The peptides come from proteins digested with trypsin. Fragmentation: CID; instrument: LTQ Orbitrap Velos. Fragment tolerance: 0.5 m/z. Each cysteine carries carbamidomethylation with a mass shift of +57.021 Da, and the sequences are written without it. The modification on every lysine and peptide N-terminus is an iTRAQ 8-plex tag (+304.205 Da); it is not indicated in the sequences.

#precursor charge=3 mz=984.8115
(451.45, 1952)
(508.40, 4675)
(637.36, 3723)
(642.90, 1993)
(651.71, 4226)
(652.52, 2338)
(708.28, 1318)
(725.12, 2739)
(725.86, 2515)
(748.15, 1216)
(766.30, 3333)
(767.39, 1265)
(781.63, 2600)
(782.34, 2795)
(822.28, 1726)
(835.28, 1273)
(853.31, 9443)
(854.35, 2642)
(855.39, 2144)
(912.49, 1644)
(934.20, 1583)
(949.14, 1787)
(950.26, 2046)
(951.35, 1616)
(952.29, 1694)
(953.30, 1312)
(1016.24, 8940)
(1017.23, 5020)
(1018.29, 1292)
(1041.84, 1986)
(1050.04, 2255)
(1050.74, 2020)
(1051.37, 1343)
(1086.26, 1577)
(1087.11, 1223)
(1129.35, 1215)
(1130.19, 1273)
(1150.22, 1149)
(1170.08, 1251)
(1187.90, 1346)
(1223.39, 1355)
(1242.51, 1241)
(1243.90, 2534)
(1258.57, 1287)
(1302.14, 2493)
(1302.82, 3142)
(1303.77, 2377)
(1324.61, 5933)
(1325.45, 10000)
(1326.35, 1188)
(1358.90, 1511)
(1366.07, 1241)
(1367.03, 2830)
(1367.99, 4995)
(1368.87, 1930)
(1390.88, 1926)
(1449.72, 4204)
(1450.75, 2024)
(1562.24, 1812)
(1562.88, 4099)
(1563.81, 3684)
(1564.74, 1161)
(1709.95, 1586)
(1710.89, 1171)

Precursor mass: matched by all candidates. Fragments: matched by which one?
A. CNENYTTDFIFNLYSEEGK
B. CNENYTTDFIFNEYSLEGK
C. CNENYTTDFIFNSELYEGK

A - CNENYTTDFIFNLYSEEGK. The b and y ions that match come to 18 for A, 15 for B and 15 for C.

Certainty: very strong
What each peak is:
y1	451.45
y2	508.40
y3	637.36
b3	708.28
y4	766.30
y4 M+1	767.39
b10^2	782.34
b4	822.28
y5	853.31
y5 M+1	854.35
b12^2	912.49
y13^2	934.20
y6	1016.24
y6 M+1	1017.23
b14^2	1050.74
y17^2	1187.90
b17^2	1223.39
b8	1302.82
b8 M+1	1303.77
y9	1390.88
b9	1449.72
b9 M+1	1450.75
b10	1562.88
b10 M+1	1563.81
b11	1709.95
b11 M+1	1710.89